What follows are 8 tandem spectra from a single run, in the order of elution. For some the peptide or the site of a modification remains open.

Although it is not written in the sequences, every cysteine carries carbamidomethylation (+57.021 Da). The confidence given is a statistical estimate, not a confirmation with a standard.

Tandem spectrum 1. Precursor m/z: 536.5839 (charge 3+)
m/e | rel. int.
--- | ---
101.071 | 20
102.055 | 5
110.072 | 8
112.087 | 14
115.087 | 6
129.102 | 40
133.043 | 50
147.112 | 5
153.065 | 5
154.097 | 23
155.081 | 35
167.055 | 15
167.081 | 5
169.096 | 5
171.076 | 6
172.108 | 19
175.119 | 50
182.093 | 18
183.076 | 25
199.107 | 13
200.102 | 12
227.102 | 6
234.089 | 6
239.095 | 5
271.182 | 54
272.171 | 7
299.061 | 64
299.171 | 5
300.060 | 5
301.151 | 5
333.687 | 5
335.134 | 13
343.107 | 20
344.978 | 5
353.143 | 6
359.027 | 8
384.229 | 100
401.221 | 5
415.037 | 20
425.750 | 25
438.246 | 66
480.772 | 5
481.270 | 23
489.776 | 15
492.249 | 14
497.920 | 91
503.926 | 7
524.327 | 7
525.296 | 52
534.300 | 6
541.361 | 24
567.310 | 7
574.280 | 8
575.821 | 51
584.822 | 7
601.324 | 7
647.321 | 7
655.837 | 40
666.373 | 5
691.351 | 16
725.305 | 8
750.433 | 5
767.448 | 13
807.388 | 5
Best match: QACTAQT[Phospho]PEPLRR (prob. 99%)
Annotated peaks:
- 175.119: y1
- 541.361: y4
- 271.182: y4(2+)
- 767.448: y6
- 384.229: y6(2+)
- 574.280: y9(2+)
- 200.102: b2
- 524.327: y4-NH3
- 750.433: y6-NH3
- 425.750: y7-H3PO4(2+)
- 489.776: y8-H3PO4(2+)
- 525.296: y9-H3PO4(2+)
- 575.821: y10-H3PO4(2+)
- 655.837: y11-H3PO4(2+)
- 691.351: y12-H3PO4(2+)
- 182.093: b2-H2O
- 183.076: b2-NH3
- 343.107: b3-NH3
- 101.071: a1
- 172.108: a2
- 503.926: precursor-H3PO4(3+)
- 199.107: int(PE-CO)
- 227.102: int(PE)
- 301.151: int(TAQ)
- 102.055: imm(E)
- 112.087: imm(R-NH3)
- 133.043: imm(C(cam))

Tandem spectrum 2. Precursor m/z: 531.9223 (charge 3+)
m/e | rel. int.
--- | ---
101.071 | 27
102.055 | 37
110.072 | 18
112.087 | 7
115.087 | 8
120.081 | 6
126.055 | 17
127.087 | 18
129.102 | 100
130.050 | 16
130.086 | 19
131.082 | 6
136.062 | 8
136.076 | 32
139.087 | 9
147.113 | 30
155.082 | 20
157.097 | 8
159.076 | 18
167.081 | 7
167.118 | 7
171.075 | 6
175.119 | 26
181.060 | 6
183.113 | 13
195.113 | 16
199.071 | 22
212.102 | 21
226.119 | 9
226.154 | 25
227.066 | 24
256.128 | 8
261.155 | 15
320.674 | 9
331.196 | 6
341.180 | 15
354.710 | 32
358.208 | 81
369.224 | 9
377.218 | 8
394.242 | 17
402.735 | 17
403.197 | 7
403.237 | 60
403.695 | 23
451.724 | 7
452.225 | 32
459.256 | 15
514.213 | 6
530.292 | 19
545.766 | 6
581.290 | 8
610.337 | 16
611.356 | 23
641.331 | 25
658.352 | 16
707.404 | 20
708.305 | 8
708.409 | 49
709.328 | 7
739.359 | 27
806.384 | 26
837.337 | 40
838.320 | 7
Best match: KPS[Phospho]VSEEVQATPNK (prob. 60%); KPSVS[Phospho]EEVQATPNK (prob. 35%)
Annotated peaks (top candidate):
- 147.113: y1
- 261.155: y2
- 131.082: y2(2+)
- 358.208: y3
- 459.256: y4
- 530.292: y5
- 658.352: y6
- 226.154: b2
- 837.337: b7
- 129.102: y1-H2O
- 130.086: y1-NH3
- 341.180: y3-NH3
- 641.331: y6-NH3
- 320.674: y6-H2O(2+)
- 394.242: b4-H3PO4
- 739.359: b7-H3PO4
- 101.071: imm(Q)
- 102.055: imm(E)

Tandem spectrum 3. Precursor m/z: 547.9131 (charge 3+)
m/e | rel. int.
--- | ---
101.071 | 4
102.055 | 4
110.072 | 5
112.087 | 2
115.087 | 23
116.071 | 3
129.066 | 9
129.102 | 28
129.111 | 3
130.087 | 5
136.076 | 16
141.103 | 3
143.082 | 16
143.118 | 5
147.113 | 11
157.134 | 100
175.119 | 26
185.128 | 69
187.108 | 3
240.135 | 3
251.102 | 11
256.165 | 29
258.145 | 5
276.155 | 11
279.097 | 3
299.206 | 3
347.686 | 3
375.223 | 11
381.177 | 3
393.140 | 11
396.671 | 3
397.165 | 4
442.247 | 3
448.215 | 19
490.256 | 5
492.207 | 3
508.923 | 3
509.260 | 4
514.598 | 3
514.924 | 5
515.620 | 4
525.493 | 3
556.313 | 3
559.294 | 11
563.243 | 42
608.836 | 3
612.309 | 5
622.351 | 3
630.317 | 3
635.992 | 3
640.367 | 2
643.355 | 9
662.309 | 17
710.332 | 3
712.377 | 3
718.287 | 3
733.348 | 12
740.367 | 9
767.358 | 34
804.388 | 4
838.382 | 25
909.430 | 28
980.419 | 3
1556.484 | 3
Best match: ASRS[Phospho]LDGAAAVDSADR (prob. 55%); AS[Phospho]RSLDGAAAVDSADR (prob. 35%)
Annotated peaks (top candidate):
- 175.119: y1
- 448.215: y4
- 563.243: y5
- 662.309: y6
- 733.348: y7
- 804.388: y8
- 980.419: b10
- 612.309: b6-H3PO4
- 740.367: b8-H3PO4
- 112.087: imm(R-NH3)
Apparently also in the isolation window: ALAAGGYDVEK, 2+, precursor 547.28. Ions: y1 147.113, b2 185.128, b3 256.165, y2 276.155, y3 375.223, y6 710.332, y7 767.358, y9 909.430

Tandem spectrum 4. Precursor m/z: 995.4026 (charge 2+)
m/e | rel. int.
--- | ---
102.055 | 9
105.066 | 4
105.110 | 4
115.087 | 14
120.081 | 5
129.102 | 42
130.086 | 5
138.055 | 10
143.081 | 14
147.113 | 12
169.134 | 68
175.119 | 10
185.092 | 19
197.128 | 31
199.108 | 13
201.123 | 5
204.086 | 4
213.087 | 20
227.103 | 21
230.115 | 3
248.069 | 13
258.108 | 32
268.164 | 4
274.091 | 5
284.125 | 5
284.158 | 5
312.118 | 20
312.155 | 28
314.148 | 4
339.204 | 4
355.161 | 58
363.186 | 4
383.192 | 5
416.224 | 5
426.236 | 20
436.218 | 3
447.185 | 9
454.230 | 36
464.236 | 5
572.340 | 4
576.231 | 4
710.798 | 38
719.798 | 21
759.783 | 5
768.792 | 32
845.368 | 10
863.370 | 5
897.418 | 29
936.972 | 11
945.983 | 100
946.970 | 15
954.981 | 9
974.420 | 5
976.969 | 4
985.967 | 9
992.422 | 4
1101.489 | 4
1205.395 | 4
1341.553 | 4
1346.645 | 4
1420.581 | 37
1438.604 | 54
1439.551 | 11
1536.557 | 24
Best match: AADPVPSFDESS[Phospho]QDTSEK (prob. 50%); AADPVPSFDES[Phospho]SQDTSEK (prob. 40%)
Annotated peaks (top candidate):
- 147.113: y1
- 363.186: y3
- 464.236: y4
- 768.792: y13(2+)
- 143.081: b2
- 258.108: b3
- 355.161: b4
- 454.230: b5
- 129.102: y1-H2O
- 130.086: y1-NH3
- 863.370: y8-H3PO4
- 992.422: y9-H3PO4
- 1341.553: y12-H3PO4
- 1438.604: y13-H3PO4
- 719.798: y13-H3PO4(2+)
- 759.783: y13-H2O(2+)
- 436.218: b5-H2O
- 115.087: a2
- 230.115: a3
- 426.236: a5
- 284.125: int(ADP)
- 284.158: int(VPS)
- 312.155: int(DPV)
- 383.192: int(ADPV)
- 447.185: int(PSFD)
- 576.231: int(PSFDE)
- 102.055: imm(E)
- 120.081: imm(F)

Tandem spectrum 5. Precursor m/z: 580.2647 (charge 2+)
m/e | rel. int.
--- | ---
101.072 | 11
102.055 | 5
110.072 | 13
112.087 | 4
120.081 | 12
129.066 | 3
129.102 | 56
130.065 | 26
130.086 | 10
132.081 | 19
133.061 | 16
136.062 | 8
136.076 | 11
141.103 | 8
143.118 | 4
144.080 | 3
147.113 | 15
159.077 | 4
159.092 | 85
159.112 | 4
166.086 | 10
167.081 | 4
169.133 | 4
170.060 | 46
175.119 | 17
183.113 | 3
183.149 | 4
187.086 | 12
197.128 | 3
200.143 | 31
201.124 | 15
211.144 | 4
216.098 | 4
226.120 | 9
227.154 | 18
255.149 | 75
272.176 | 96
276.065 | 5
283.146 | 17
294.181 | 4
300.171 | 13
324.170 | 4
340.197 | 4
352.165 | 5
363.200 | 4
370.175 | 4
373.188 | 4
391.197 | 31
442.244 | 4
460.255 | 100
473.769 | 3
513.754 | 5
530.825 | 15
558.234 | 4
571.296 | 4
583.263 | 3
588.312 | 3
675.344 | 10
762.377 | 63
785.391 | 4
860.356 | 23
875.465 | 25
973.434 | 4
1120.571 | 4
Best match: WLSSQPS[Phospho]FK (prob. 99%)
Annotated peaks:
- 147.113: y1
- 294.181: y2
- 558.234: y4
- 860.356: y7
- 973.434: y8
- 300.171: b2
- 129.102: y1-H2O
- 130.086: y1-NH3
- 363.200: y3-H3PO4
- 460.255: y4-H3PO4
- 588.312: y5-H3PO4
- 675.344: y6-H3PO4
- 762.377: y7-H3PO4
- 875.465: y8-H3PO4
- 272.176: a2
- 183.113: int(LS-H2O)
- 201.124: int(LS)
- 216.098: int(SQ)
- 226.120: int(QP)
- 101.072: imm(Q)
- 120.081: imm(F)
- 159.092: imm(W)

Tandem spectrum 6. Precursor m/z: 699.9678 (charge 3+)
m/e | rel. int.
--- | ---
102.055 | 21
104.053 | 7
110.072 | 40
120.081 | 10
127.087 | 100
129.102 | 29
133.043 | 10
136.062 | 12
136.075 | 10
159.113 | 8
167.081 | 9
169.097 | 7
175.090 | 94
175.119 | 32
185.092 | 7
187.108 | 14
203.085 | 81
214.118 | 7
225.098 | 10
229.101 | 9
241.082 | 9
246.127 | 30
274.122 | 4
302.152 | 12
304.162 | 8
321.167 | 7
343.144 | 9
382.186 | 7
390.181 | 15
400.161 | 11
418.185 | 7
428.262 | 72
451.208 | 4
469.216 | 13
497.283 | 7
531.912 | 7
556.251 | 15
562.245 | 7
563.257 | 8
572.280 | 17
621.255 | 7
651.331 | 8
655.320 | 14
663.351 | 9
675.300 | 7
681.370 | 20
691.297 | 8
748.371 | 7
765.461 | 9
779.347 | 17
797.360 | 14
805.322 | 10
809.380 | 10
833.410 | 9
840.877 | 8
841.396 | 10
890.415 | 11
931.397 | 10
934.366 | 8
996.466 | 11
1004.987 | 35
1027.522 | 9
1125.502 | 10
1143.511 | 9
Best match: AMVSPFHSPPST[Phospho]PSS[Phospho]PGVR (prob. 45%); AMVSPFHSPPS[Phospho]TPSS[Phospho]PGVR (prob. 20%); AMVSPFHS[Phospho]PPSTPSS[Phospho]PGVR (prob. 15%); AMVS[Phospho]PFHSPPSTPSS[Phospho]PGVR (prob. 5%)
Annotated peaks (top candidate):
- 175.119: y1
- 428.262: y4
- 779.347: y7
- 390.181: y7(2+)
- 621.255: y11(2+)
- 203.085: b2
- 302.152: b3
- 497.283: y5-H3PO4
- 681.370: y7-H3PO4
- 1143.511: y11-H3PO4
- 175.090: a2
- 159.113: int(VS-CO)
- 167.081: int(SP-H2O)
- 169.097: int(VS-H2O)
- 185.092: int(SP)
- 187.108: int(VS)
- 225.098: int(HS)
- 382.186: int(PFH)
- 469.216: int(SPFH)
- 104.053: imm(M)
- 110.072: imm(H)
- 120.081: imm(F)

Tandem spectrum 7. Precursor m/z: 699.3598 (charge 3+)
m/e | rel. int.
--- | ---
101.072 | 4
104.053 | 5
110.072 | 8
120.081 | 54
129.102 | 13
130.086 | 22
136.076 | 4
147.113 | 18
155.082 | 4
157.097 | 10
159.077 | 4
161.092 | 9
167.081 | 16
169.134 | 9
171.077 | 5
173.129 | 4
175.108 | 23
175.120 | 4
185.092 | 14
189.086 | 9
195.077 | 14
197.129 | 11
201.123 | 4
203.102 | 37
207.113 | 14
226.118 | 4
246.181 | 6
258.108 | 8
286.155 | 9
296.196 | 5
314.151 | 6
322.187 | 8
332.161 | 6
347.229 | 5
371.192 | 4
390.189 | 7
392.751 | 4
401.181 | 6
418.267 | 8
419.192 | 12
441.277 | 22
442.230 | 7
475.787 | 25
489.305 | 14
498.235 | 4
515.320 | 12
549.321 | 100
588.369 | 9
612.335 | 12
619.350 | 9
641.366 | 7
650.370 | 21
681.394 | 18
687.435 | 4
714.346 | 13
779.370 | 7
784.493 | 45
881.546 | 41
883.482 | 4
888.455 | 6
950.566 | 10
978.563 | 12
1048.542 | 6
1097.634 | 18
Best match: TSSLAPVVGTTTTTPS[Phospho]PSAIK (prob. 85%)
Annotated peaks:
- 147.113: y1
- 418.267: y4
- 515.320: y5
- 779.370: y7
- 390.189: y7(2+)
- 189.086: b2
- 129.102: y1-H2O
- 130.086: y1-NH3
- 201.123: y4-NH3(2+)
- 681.394: y7-H3PO4
- 883.482: y9-H3PO4
- 171.077: b2-H2O
- 258.108: b3-H2O
- 371.192: b4-H2O
- 442.230: b5-H2O
- 161.092: a2

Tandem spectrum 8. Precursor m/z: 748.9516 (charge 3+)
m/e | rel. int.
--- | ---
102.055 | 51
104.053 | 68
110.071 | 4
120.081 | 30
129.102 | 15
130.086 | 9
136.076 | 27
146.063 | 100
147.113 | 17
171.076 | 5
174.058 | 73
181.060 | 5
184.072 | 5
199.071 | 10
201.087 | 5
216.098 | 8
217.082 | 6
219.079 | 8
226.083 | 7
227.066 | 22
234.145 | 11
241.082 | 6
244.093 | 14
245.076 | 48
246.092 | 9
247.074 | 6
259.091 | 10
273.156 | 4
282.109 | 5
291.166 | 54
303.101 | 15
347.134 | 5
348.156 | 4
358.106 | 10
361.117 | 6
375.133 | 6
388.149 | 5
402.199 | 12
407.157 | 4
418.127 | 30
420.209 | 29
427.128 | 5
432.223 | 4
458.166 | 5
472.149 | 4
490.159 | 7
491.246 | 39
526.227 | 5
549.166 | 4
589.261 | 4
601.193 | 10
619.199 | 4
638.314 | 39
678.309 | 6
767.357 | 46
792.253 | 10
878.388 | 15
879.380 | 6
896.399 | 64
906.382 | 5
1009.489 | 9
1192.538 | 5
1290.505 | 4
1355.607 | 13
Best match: [Acetyl]-MEDMNEYS[Phospho]NIEEFAEGSK (prob. 99%)
Annotated peaks:
- 147.113: y1
- 234.145: y2
- 291.166: y3
- 420.209: y4
- 491.246: y5
- 638.314: y6
- 767.357: y7
- 896.399: y8
- 1009.489: y9
- 174.058: b1
- 303.101: b2
- 418.127: b3
- 549.166: b4
- 792.253: b6
- 129.102: y1-H2O
- 130.086: y1-NH3
- 273.156: y3-H2O
- 402.199: y4-H2O
- 878.388: y8-H2O
- 879.380: y8-NH3
- 1192.538: y11-H3PO4
- 1355.607: y12-H3PO4
- 678.309: y12-H3PO4(2+)
- 146.063: a1
- 201.087: int(AE)
- 216.098: int(NE-CO)
- 217.082: int(ED-CO)
- 219.079: int(DM-CO)
- 226.083: int(NE-H2O)
- 227.066: int(ED-H2O)
- 241.082: int(EE-H2O)
- 244.093: int(NE)
- 245.076: int(ED)
- 246.092: int(MN)
- 247.074: int(DM)
- 259.091: int(EE)
- 348.156: int(EFA)
- 361.117: int(DMN)
- 375.133: int(MNE)
- 407.157: int(NEY)
- 490.159: int(EDMN)
- 102.055: imm(E)
- 104.053: imm(M)
- 120.081: imm(F)
- 136.076: imm(Y)

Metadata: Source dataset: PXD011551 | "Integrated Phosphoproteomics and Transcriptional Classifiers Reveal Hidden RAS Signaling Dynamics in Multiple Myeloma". The sample is from Homo sapiens. Recorded for this sample: health: multiple myeloma; strain: AMO-1; extract: phosphopeptide enrichment (Fe3+-IMAC). Enzyme: trypsin. The spectra come from Q Exactive Plus, and fragmentation was by HCD.